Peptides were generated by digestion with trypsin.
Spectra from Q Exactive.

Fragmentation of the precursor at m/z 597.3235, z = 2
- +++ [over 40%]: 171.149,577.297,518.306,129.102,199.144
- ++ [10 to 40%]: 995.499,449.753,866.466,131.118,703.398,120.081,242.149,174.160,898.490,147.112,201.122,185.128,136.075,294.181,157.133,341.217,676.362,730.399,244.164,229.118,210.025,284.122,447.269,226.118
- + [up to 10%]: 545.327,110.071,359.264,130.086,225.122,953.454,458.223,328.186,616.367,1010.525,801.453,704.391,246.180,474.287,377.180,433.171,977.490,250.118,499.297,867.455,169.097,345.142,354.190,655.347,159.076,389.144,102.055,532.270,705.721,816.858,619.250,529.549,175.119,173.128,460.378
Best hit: VVEYSAADLVK 99%
Modifications: none
Monoisotopic mass: 1192.6340 Da
Error: -1.3 ppm
Intensity explained: 38%
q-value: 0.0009
Peak labels: 171.149 a2+ | 129.102 y1-H2O+ | 199.144 b2+ | 995.499 y9+ | 866.466 y8+ | 703.398 y7+ | 147.112 y1+ | 136.075 immonium Y | 545.327 y5+ | 359.264 y3+ | 130.086 y1-NH3+ | 328.186 b3+ | 616.367 y6+ | 246.180 y2+ | 474.287 y4+ | 977.490 y9-H2O+ | 345.142 int(SAAD) | 102.055 immonium E